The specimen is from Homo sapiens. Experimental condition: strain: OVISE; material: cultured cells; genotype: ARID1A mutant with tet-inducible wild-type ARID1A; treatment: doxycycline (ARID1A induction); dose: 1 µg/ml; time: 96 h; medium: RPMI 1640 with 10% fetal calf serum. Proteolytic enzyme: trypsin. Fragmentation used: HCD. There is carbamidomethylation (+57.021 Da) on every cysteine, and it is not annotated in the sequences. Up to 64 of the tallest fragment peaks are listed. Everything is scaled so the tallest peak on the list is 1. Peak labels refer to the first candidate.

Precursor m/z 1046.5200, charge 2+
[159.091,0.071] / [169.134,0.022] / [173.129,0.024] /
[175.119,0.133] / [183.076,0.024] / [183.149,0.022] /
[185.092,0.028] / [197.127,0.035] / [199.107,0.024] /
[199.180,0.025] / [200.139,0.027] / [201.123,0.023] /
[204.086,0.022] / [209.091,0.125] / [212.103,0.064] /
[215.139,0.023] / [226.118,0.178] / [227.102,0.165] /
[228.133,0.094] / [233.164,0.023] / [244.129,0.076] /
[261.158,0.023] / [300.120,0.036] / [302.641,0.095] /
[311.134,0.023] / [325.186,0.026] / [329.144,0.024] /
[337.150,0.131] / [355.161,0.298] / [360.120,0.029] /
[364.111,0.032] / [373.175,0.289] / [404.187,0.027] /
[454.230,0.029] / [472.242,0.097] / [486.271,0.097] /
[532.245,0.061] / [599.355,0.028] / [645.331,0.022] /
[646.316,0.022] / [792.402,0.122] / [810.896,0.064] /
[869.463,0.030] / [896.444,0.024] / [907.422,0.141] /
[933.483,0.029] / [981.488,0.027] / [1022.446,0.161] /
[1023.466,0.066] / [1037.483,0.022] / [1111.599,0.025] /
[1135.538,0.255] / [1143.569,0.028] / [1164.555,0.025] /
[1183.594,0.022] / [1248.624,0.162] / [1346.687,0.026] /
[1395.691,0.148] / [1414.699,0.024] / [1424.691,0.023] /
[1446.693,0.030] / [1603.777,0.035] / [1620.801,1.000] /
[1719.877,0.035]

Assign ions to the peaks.
175.119 y1, 404.187 y3, 532.245 y4, 645.331 y5, 792.402 y6, 907.422 y7, 1022.446 y8, 1135.538 y9, 1248.624 y10, 1395.691 y11, 1620.801 y13, 810.896 y13^2+, 1719.877 y14, 373.175 b3, 472.242 b4, 1603.777 y13-NH3, 227.102 b2-H2O, 355.161 b3-H2O, 454.230 b4-H2O, 169.134 internal VP-CO, 197.127 internal VP, 200.139 internal QV-CO, 226.118 internal PQ, 228.133 internal QV, 233.164 internal FI-CO, 261.158 internal FI, 325.186 internal QVP, 486.271 internal PQFI, 599.355 internal PQFIL

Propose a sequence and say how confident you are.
{"(ac)-TTQVPQFILDDFIQNDR": "99%"}

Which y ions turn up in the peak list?
y1, y3, y4, y5, y6, y7, y8, y9, y10, y11, y13 and y14.